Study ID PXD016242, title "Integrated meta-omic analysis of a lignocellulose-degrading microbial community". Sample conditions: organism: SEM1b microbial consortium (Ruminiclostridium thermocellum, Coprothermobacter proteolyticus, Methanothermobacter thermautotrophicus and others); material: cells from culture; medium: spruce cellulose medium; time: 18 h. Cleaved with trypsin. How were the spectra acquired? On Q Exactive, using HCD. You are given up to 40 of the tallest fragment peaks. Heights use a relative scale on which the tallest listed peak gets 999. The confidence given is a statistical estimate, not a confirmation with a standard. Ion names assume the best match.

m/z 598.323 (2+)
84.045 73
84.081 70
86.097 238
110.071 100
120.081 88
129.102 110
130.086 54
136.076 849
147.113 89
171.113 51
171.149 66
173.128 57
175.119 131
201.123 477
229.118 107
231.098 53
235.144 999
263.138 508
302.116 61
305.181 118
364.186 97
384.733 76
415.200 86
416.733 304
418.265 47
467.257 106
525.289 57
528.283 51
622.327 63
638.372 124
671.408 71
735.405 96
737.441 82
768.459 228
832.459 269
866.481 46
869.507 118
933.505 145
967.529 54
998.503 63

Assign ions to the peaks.
y1 +R (175.119) | y4 +VNH (525.289) | y5 +L (638.372) | y6 +V (737.441) | y7 +E (866.481) | y8 +T (967.529) | b2 +DL (229.118) | a2 (201.123) | immonium E-H2O (84.045) | immonium L/I (86.097) | immonium H (110.071)

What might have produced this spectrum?
- DLTEVLVNHR: 99%

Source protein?
Thiamine pyrophosphate TPP-binding domain-containing protein (Cthe_2393, A3DI16, Acetivibrio thermocellus), residues 175 to 184.

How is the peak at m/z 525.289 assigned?
That peak, m/z 525.289, is y4: the last 4 residues (VNHR), charge 1+.

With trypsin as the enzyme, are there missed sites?
There are none.